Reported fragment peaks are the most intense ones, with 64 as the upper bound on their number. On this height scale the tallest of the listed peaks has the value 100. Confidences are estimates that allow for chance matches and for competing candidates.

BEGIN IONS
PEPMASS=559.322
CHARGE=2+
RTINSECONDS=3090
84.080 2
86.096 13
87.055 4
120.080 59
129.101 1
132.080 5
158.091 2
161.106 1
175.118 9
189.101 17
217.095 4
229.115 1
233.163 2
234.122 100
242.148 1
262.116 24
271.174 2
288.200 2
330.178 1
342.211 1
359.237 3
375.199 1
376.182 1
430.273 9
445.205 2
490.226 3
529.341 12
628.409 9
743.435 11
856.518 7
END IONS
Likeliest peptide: (+57.02)-GFLDVVAALR
Probability: 0.70
Lower-ranked matches: something unlisted (0.30)
Observed mass: 1116.629 Da
Assigned peaks: [(175.118, "y1"), (288.200, "y2"), (359.237, "y3"), (430.273, "y4"), (529.341, "y5"), (628.409, "y6"), (743.435, "y7"), (856.518, "y8"), (262.116, "b2"), (375.199, "b3"), (490.226, "b4"), (158.091, "y1-NH3"), (271.174, "y2-NH3"), (342.211, "y3-NH3"), (87.055, "a1"), (234.122, "a2"), (229.115, "LD internal"), (242.148, "VAA internal"), (376.182, "FLD internal"), (86.096, "imm L/I"), (120.080, "imm F")]

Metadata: Experimental condition: genotype: wild type. Cleavage enzyme: trypsin. Ion dissociation was performed by HCD.